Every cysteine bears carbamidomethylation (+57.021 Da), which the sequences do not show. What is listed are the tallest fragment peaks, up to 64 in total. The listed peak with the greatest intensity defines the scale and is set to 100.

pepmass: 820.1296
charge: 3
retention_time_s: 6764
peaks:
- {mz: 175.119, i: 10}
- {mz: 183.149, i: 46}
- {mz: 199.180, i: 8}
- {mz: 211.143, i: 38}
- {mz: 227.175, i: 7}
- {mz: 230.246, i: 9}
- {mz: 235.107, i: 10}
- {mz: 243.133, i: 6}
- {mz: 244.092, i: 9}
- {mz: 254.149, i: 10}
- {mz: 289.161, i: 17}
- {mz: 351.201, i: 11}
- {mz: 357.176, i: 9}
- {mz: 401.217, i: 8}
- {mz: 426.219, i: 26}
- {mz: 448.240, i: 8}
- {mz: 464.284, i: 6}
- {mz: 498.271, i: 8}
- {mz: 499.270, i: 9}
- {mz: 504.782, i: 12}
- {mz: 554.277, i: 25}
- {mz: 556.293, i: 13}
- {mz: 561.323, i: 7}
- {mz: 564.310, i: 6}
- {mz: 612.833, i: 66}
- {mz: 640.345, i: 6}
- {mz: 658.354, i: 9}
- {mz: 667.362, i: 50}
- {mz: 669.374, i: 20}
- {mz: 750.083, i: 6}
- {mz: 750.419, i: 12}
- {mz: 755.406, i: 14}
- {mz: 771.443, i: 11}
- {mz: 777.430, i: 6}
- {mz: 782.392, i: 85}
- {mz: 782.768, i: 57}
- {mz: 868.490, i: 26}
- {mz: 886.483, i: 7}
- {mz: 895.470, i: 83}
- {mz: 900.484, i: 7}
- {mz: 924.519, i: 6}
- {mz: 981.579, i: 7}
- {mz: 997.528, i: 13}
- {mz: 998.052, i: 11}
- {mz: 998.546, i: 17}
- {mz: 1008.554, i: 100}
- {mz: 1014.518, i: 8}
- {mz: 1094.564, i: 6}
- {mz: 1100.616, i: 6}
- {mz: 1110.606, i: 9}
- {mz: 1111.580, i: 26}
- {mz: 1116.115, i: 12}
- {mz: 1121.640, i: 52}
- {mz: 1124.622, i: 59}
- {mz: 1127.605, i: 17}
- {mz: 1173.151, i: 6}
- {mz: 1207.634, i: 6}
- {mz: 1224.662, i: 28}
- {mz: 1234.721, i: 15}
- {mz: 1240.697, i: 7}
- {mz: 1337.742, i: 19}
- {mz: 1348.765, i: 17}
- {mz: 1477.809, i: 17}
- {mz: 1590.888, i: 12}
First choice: IPPGVFSK(+42.01)LENLLLLDLQHNR
P(correct): 0.98
Next best: nothing close
Modifications: acetylation on K8
Molecular formula: C113H184N30O31
Bonds covered: 17 of 20
Protein match: Prolargin (PRELP, P51888)
Residues: 186-206
Protein's organism: Homo sapiens
Explained peaks: 175.119 (y1) | 183.149 (a2) | 199.180 (int(LL-CO)) | 211.143 (b2) | 227.175 (int(LL)) | 235.107 (int(FS)) | 243.133 (int(LE)) | 244.092 (int(EN)) | 254.149 (int(PGV)) | 289.161 (y2) | 351.201 (int(PPGV)) | 357.176 (int(LEN)) | 401.217 (int(PGVF)) | 426.219 (y3) | 448.240 (y7++) | 464.284 (b5) | 498.271 (int(PPGVF)) | 504.782 (y8++) | 554.277 (y4) | 561.323 (y9++) | 612.833 (b11++) | 658.354 (int(PGVFSK(+42.01))) | 667.362 (y5) | 669.374 (b12++) | 750.083 (y19+++) | 750.419 (y19+++ M+1) | 782.392 (y6) | 868.490 (b8) | 895.470 (y7) | 924.519 (y15++) | 981.579 (b9) | 998.052 (y16++) | 998.546 (y16++ M+1) | 1008.554 (y8) | 1110.606 (b10) | 1116.115 (y19-NH3++) | 1121.640 (y9) | 1124.622 (y19++) | 1173.151 (y20++) | 1207.634 (b11-NH3) | 1224.662 (b11) | 1234.721 (y10) | 1337.742 (b12) | 1348.765 (y11) | 1477.809 (y12) | 1590.888 (y13)

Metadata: Organism: Homo sapiens. Experimental condition: material: lung tissue; clinical group: lung adenocarcinoma tumor; method: nanoLC-MS/MS, Q Exactive Plus, data-dependent, label-free. Enzyme used for proteolysis: trypsin. Fragmentation used: HCD.